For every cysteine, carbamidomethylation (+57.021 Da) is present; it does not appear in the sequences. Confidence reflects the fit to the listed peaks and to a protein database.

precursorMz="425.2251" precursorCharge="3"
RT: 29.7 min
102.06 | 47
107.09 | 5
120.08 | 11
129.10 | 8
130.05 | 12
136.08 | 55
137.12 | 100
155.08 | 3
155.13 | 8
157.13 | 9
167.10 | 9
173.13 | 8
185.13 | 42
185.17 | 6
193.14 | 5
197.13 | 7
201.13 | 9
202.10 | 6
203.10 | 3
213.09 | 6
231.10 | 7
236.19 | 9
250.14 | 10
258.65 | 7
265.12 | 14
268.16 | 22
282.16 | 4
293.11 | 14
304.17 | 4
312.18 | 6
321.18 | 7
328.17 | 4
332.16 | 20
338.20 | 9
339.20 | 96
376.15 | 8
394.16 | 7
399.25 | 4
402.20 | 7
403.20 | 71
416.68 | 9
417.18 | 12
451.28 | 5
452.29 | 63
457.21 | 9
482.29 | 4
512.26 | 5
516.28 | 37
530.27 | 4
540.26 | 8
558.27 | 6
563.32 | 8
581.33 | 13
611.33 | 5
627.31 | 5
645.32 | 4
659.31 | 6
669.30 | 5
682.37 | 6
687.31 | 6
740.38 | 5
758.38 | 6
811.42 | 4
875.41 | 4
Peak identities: y1 +R(+10) (185.13), y2 +M(ox) (332.16), y3 +A (403.20), y3²⁺ (202.10), y4 +L (516.28), y4²⁺ (258.65), y5 +E (645.32), y7 +ET (875.41), b2 +VK(+8) (236.19), b3 +Y (399.25), b6 +ETE (758.38), y2-CH4SO (268.16), y3-CH4SO (339.20), y4-CH4SO (452.29), y5-CH4SO (581.33), y5-H2O (627.31), y7-CH4SO (811.42), b5-H2O (611.33), b6-H2O (740.38), int. YET-H2O (376.15), int. YET (394.16), int. K(+8)YET (530.27), imm. E (102.06), imm. Y (136.08)
Suggested sequence: VK(+8)YETELAM(ox)R(+10)
Match probability: 0.98
Calculated monoisotopic mass: 1272.6503 Da
Explained intensity: 59%
Bonds covered: 7 of 9
Observed mass: 1272.653 Da
Order not fixed by the main ion series: V1-K2, E4-T5

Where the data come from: SILAC-labeled Huh7.5 cells, biotin labeling, streptavidin pull-down of mixed light/heavy lysates, SDS-PAGE and in-gel trypsin digestion; nanoAcquity C18 60 min gradient, Q Exactive DDA top15 HCD. Experimental condition: organism: Homo sapiens; hepatitis C virus; strain: Huh7.5; material: cell lysate streptavidin pull-down; extract: biotinylated proteins, streptavidin enrichment, in-gel trypsin digest. Protein digestion was performed with trypsin. MS/MS on Q Exactive, fragmentation by HCD.